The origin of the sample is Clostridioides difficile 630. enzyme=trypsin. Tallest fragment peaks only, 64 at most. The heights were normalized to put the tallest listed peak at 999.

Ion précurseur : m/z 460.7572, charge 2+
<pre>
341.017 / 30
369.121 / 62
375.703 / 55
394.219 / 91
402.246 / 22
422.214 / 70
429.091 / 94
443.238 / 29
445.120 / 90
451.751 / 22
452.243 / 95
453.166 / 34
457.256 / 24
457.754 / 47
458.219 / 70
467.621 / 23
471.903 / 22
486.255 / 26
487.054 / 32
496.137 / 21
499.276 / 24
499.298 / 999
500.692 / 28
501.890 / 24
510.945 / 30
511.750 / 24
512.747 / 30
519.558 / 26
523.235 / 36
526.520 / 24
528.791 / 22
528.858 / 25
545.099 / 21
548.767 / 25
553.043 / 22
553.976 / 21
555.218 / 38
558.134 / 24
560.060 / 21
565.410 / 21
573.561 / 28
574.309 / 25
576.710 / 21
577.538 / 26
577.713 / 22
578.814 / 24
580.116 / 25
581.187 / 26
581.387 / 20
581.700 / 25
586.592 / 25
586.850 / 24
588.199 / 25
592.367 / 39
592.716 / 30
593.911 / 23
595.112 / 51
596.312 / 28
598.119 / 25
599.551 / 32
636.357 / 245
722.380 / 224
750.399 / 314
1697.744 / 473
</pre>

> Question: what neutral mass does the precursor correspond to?
919.500 Da; that is (m/z − 1.00728) times 2.

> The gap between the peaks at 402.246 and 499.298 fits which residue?
The peaks are 97.052 apart, matching proline (P) with residue mass 97.053.

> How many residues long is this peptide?
9 residues.

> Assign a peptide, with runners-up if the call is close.
GINHPVAGR (confident)

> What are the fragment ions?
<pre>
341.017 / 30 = none
369.121 / 62 = none
375.703 / 55 = y7++
394.219 / 91 = a4+
402.246 / 22 = y4+
422.214 / 70 = b4+
429.091 / 94 = none
443.238 / 29 = none
445.120 / 90 = none
451.751 / 22 = parent-H2O++
452.243 / 95 = parent-NH3++
453.166 / 34 = none
457.256 / 24 = none
457.754 / 47 = none
458.219 / 70 = none
467.621 / 23 = none
471.903 / 22 = none
486.255 / 26 = none
487.054 / 32 = none
496.137 / 21 = none
499.276 / 24 = none
499.298 / 999 = y5+
500.692 / 28 = none
501.890 / 24 = none
510.945 / 30 = none
511.750 / 24 = none
512.747 / 30 = none
519.558 / 26 = none
523.235 / 36 = none
526.520 / 24 = none
528.791 / 22 = none
528.858 / 25 = none
545.099 / 21 = none
548.767 / 25 = none
553.043 / 22 = none
553.976 / 21 = none
555.218 / 38 = none
558.134 / 24 = none
560.060 / 21 = none
565.410 / 21 = none
573.561 / 28 = none
574.309 / 25 = none
576.710 / 21 = none
577.538 / 26 = none
577.713 / 22 = none
578.814 / 24 = none
580.116 / 25 = none
581.187 / 26 = none
581.387 / 20 = none
581.700 / 25 = none
586.592 / 25 = none
586.850 / 24 = none
588.199 / 25 = none
592.367 / 39 = none
592.716 / 30 = none
593.911 / 23 = none
595.112 / 51 = none
596.312 / 28 = none
598.119 / 25 = none
599.551 / 32 = none
636.357 / 245 = y6+
722.380 / 224 = none
750.399 / 314 = y7+
1697.744 / 473 = none
</pre>